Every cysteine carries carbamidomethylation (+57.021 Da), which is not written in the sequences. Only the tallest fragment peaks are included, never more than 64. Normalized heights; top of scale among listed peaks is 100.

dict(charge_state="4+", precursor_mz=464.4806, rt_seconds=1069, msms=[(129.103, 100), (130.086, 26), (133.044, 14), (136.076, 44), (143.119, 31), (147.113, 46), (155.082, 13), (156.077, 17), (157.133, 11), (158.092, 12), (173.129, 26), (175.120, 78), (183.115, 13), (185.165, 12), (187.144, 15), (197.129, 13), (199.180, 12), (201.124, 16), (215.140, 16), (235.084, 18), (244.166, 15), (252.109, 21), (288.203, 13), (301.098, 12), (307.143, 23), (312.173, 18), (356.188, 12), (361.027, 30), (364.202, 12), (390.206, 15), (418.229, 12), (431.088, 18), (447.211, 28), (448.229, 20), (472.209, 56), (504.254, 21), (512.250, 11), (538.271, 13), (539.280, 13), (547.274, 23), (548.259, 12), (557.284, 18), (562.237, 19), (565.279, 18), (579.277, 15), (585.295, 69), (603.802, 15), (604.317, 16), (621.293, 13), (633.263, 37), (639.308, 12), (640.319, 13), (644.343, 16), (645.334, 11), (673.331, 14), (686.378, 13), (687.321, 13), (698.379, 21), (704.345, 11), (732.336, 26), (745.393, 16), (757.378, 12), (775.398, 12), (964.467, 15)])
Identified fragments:
* 175.120 = y1 +R
* 312.173 = y2 +H
* 472.209 = y3 +C
* 585.295 = y4 +L
* 698.379 = y5 +L
* 418.229 = y6^2+ +H
* 964.467 = y7 +E
* 547.274 = y8^2+ +E
* 603.802 = y9^2+ +L
* 252.109 = b2 +NH
* 158.092 = y1-NH3
* 235.084 = b2-NH3
* 448.229 = b4-CH4SO
* 133.044 = immonium C(cam)
Sequence: NHIM[+15.9949]HLEEHLLCHR
How sure: confident
Modified residues: oxidation on M4
Elemental formula: C78H123N27O22S2
Calculated monoisotopic mass: 1853.8777 Da
Intensity explained: 29%
Backbone bonds with an ion: 10 of 13
Protein match: UDP-glucuronosyltransferase 1A9 (UGT1A9, O60656)
Position in protein: 209-222
Species: Homo sapiens
Observed mass: 1853.893 Da

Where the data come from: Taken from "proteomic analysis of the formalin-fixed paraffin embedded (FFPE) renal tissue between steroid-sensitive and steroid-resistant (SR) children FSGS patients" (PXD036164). This one is from Homo sapiens. Recorded for this sample: material: kidney biopsy, formalin-fixed paraffin-embedded; clinical group: focal segmental glomerulosclerosis (children). Proteolysis was carried out with trypsin. The peptide ions were fragmented by HCD; the mass spectrometer was Q Exactive HF.